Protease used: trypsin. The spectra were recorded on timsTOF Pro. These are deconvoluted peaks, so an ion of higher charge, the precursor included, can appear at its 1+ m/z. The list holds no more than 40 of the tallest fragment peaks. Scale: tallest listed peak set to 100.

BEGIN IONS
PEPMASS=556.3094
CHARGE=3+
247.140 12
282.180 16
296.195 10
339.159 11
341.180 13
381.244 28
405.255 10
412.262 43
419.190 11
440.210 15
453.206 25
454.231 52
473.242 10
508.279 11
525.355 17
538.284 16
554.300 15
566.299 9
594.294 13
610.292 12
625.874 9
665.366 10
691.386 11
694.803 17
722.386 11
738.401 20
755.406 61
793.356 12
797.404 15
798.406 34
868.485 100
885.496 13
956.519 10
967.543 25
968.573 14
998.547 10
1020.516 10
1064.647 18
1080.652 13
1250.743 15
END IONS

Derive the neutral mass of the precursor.
1665.906 Da; that is (m/z − 1.00728) times 3.

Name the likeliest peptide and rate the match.
FVGDPALVLN[Deamidated]DIHKK
Match confidence: very likely

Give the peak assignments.
y3 = 412.26 | y4 = 525.36 | y6 = 755.41 | y7 = 868.49 | y8 = 967.54 | y9 = 1080.65 | b2 = 247.14 | b4 = 419.19 | internal PAL = 282.18

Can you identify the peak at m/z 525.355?
m/z 525.355 = y4; the last 4 residues (IHKK), charge 1+.